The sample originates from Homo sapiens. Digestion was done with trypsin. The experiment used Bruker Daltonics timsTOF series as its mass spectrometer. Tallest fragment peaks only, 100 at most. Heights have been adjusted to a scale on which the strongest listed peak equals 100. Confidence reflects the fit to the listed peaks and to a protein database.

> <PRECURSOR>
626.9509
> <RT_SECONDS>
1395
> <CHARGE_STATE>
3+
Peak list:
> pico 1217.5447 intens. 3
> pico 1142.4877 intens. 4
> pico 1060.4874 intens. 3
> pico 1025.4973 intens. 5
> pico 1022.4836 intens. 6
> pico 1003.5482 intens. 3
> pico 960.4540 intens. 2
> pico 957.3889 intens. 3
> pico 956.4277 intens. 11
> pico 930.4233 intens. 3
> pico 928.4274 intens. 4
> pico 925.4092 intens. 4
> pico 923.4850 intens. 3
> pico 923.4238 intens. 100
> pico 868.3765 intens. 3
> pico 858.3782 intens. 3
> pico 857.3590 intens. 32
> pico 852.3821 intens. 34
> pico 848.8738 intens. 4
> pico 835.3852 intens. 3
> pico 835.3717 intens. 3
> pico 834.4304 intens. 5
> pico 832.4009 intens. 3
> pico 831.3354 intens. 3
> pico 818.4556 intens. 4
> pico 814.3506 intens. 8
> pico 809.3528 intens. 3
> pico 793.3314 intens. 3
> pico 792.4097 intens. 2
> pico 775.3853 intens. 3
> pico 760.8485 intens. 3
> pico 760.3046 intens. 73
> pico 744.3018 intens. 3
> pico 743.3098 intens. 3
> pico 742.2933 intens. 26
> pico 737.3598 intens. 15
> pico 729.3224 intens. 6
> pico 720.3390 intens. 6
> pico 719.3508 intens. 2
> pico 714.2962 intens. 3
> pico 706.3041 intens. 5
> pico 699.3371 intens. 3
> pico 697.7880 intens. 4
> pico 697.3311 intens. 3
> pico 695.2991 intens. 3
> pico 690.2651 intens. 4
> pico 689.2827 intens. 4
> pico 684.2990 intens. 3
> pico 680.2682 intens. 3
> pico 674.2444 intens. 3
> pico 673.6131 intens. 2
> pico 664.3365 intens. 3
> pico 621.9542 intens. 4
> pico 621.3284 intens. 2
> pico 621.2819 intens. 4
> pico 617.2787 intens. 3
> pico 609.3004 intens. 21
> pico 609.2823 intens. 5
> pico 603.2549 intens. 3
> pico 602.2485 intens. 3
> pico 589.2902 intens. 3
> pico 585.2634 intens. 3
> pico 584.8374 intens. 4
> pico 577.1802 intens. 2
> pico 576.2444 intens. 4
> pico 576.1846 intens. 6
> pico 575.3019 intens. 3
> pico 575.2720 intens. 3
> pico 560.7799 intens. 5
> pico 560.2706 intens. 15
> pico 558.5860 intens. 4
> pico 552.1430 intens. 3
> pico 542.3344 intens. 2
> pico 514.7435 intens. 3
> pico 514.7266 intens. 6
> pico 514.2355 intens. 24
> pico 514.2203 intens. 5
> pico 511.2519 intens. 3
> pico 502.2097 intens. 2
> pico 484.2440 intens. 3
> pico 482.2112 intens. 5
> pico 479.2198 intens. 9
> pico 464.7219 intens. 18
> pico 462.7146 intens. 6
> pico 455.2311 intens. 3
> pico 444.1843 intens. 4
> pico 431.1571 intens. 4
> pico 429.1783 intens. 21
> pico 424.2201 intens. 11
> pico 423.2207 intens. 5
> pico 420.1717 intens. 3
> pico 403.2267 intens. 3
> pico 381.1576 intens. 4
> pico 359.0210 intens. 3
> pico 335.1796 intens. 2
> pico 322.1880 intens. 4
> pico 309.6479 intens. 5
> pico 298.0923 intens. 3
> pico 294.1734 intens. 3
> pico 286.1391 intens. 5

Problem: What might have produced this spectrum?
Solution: ALHC[+57.0215]YDPVADQWEFK
Est. probability: 99%

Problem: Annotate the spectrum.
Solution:
m/z 923.4238: y7
m/z 760.3046: b6
m/z 852.3821: y6
m/z 857.3590: b7
m/z 742.2933: b6-H2O
m/z 514.2355: b9++
m/z 609.3004: y4
m/z 429.1783: b7++
m/z 737.3598: y5
m/z 560.2706: y9++
m/z 956.4277: b8
m/z 1022.4836: y8
m/z 576.1846: int(HC[+57.0215]YD)
m/z 720.3390: y5-NH3
m/z 609.2823: y10-NH3++
m/z 286.1391: int(VAD)
m/z 482.2112: b4
m/z 423.2207: y3
m/z 322.1880: b3
m/z 621.2819: precursor-NH3+++
m/z 1142.4877: b10
m/z 444.1843: int(QWE)
m/z 928.4274: a8
m/z 835.3717: y6-NH3
m/z 511.2519: int(PVADQ)
m/z 793.3314: b13++
m/z 1217.5447: y10-NH3
m/z 420.1717: b7-H2O++
m/z 697.3311: int(PVADQW)
m/z 719.3508: y5-H2O

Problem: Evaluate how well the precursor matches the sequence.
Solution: -5.2 ppm, based on a calculated m/z of 626.9542.

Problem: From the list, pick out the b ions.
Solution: b3, b4, b6, b7, b8, b9, b10 and b13.